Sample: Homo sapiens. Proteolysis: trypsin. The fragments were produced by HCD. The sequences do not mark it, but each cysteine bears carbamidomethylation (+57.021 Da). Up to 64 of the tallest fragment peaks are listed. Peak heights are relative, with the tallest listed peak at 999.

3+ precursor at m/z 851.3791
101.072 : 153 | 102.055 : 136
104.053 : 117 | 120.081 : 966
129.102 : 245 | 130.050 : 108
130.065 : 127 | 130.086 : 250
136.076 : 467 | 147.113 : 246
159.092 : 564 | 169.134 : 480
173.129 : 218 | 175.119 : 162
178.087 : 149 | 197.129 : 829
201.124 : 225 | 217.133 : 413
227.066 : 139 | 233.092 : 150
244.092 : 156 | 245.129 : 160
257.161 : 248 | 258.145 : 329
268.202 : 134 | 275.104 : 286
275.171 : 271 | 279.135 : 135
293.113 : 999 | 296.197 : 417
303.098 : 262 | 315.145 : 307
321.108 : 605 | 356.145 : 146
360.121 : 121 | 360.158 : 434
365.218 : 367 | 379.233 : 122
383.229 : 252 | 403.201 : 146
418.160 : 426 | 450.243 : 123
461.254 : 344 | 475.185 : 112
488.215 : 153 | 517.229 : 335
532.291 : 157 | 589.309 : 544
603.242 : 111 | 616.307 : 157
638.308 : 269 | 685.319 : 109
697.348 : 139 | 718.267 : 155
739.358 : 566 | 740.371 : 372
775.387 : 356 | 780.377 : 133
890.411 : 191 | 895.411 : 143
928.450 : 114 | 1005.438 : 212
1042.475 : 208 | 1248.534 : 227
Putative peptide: (ac)-DYPVVSIEDPFDQDDWGAWQK (near certain, 99%)
PTMs: acetylation on the N-terminus
Theoretical neutral mass: 2551.1179 Da
Explained intensity: 76%
Backbone bonds with an ion: 12 of 20
Protein's organism: Homo sapiens
Observed mass: 2551.115 Da
Order not fixed by the main ion series: D1-Y2, V5-F11, D12-Q13
Marked peaks: y1 147.11; y2 275.17; y3 461.25; y4 532.29; y5 589.31; y6 775.39; y7 890.41; y8 1005.44; y10 1248.53; b2 321.11; b3 418.16; b4 517.23; y1-H2O 129.10; y1-NH3 130.09; y2-H2O 257.16; y2-NH3 258.15; b2-H2O 303.10; b6-H2O 685.32; b9-H2O 1042.48; a1 130.05; a2 293.11; int(PV-CO) 169.13; int(SI-CO) 173.13; int(PV) 197.13; int(SI) 201.12; int(PF-CO) 217.13; int(DQ) 244.09; int(PF) 245.13; int(PVV) 296.20; int(WQ) 315.15; int(DPF) 360.16; int(PVVS) 383.23; int(DPFD) 475.19; int(PFDQ) 488.22; int(PFDQD) 603.24; int(PFDQDD) 718.27; Imm-Q 101.07; Imm-E 102.06; Imm-F 120.08; Imm-Y 136.08; Imm-W 159.09